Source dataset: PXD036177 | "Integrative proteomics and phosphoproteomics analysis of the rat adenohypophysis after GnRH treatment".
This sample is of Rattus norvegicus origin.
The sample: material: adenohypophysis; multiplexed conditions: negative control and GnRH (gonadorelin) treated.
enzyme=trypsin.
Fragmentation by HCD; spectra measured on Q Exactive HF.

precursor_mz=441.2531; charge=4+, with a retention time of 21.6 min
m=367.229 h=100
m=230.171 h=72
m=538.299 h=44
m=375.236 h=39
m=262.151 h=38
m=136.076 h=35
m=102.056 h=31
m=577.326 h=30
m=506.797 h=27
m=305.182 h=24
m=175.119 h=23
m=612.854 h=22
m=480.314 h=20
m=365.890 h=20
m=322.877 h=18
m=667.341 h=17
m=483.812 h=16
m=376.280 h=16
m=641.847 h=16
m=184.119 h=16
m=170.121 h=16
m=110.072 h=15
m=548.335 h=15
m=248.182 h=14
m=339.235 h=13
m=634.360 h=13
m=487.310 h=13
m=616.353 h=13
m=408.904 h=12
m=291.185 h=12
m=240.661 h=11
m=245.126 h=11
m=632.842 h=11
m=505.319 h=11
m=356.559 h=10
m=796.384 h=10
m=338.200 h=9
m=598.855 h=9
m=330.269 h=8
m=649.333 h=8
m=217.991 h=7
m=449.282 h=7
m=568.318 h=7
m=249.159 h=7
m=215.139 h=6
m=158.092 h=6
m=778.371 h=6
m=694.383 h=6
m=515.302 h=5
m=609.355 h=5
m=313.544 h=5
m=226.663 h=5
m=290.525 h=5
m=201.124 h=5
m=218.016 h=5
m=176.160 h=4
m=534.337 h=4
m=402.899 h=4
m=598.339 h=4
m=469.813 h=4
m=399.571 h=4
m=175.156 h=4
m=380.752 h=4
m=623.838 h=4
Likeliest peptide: (tmt)-HLEK(tmt)EEYISR [0.99]
Modified residues: a TMT 6/10/11-plex tag on the N-terminus and a TMT 6/10/11-plex tag on K4
Error: +0.3 ppm
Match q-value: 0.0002
Protein match: Golgin subfamily A member 2 (Golga2, Q62839)
Species: Rattus norvegicus
Order not shown by the fragments: none
Peaks accounted for:
immonium E	102.056
immonium H	110.072
immonium Y	136.076
y1-NH3	158.092
y1	175.119
b1++	184.119
internal IS	201.124
intact tag	230.171
b2++	240.661
y2-NH3	245.126
y2	262.151
b3++	305.182
b4+++	322.877
a1	339.235
b5+++	365.890
b1	367.229
y3	375.236
b6+++	408.904
b2	480.314
b4++	483.812
internal EK(tmt)	487.310
y4	538.299
b5++	548.335
y7-H2O++	568.318
y7++	577.326
internal EK(tmt)E-H2O	598.339
b3	609.355
b6++	612.854
internal EK(tmt)E	616.353
y8-H2O++	632.842
y8++	641.847
y5-H2O	649.333
y5	667.341
b7++	694.383
y6-H2O	778.371
y6	796.384